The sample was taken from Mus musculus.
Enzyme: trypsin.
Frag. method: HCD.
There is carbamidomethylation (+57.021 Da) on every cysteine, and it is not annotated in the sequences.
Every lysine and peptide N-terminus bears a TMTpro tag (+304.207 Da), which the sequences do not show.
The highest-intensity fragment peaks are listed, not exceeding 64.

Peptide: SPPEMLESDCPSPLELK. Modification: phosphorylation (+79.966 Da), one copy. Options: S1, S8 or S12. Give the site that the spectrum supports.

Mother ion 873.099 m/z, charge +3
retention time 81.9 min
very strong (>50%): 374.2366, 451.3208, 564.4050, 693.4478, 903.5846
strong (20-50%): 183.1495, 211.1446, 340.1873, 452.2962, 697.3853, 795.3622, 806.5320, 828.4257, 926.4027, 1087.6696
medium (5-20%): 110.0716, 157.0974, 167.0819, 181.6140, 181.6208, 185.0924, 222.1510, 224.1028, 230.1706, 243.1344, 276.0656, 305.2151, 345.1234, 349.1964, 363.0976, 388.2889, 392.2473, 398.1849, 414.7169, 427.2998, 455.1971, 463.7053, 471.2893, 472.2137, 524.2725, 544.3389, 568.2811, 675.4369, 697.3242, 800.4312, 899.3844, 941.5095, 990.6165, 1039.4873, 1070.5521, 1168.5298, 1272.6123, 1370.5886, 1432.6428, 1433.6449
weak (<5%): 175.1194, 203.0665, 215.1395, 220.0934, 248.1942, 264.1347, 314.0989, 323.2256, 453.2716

Assigned site S1: S[Phospho]PPEMLESDCPSPLELK. b4 at 795.3622, b5 at 926.4027 and b6 at 1039.4873 can be matched with the modification on S1, but not with it on S8. When tested against b4 at 795.3622, b5 at 926.4027 and y7 at 1087.6696, the placement at S1 holds and the placement at S12 does not.

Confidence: firm, 99%
Ion assignments: y1 451.32 | y2 564.41 | y3 693.45 | y4 806.53 | y5 903.58 | y5²⁺ 452.30 | y6 990.62 | y7 1087.67 | y7²⁺ 544.34 | b1 472.21 | b4 795.36 | b5 926.40 | b6 1039.49 | b7 1168.53 | b9 1370.59 | y3-H2O 675.44 | b2-H3PO4 471.29 | b4-H3PO4 697.39 | b5-H3PO4 828.43 | b6-H3PO4 941.51 | b7-H3PO4 1070.55 | b9-H3PO4 1272.61 | b10-H3PO4 1432.64 | internal PS-CO 157.10 | internal PS-H2O 167.08 | internal PL-CO 183.15 | internal PS 185.09 | internal SD 203.07 | internal PL 211.14 | internal LE-CO 215.14 | internal LE 243.13 | internal DC 276.07 | internal PLE 340.19 | internal CPS 345.12 | internal SDC 363.10 | internal PLEL 453.27 | internal PPEM 455.20 | internal PSPLE 524.27 | internal PPEML 568.28 | internal PPEMLE 697.32 | cleaved tag 305.22 | b10-H3PO4+i 1433.64